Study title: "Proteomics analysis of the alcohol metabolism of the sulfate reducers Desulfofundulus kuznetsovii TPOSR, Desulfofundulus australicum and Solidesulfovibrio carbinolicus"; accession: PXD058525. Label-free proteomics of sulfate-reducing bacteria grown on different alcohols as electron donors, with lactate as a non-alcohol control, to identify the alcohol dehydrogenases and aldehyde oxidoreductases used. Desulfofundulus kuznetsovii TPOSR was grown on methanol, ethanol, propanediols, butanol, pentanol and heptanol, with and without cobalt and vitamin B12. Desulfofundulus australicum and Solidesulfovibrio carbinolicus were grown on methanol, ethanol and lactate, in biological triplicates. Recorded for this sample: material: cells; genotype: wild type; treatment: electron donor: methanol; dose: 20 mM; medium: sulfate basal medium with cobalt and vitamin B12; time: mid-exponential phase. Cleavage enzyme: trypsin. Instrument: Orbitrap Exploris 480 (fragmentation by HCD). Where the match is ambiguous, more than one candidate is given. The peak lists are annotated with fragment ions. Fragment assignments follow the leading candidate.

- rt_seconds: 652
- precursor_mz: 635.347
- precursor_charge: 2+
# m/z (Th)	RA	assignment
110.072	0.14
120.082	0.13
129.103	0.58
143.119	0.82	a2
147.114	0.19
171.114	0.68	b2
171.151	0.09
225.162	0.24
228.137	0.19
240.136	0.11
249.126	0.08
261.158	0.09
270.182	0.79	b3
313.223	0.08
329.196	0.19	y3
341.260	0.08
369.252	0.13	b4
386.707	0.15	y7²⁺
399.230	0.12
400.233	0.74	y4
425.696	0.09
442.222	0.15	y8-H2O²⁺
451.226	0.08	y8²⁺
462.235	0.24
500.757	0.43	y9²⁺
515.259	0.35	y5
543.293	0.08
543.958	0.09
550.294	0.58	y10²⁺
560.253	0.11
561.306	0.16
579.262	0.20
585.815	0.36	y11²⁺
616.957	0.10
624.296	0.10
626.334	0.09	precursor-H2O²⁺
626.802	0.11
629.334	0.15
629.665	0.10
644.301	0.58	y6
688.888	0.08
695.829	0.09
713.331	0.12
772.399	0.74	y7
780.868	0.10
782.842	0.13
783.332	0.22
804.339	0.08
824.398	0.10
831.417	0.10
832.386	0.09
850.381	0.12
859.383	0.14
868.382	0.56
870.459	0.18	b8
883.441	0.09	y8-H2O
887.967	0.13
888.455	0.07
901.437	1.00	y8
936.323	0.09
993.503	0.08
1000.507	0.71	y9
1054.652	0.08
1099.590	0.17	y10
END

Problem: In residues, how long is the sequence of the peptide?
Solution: Peptide length = 12 residues.

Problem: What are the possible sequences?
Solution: VAVVEKEDAPGR
Confidence: 99%

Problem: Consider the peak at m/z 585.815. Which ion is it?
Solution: The peak at m/z 585.815 is the ion y11²⁺, which here means the last 11 residues (AVVEKEDAPGR), charge 2+.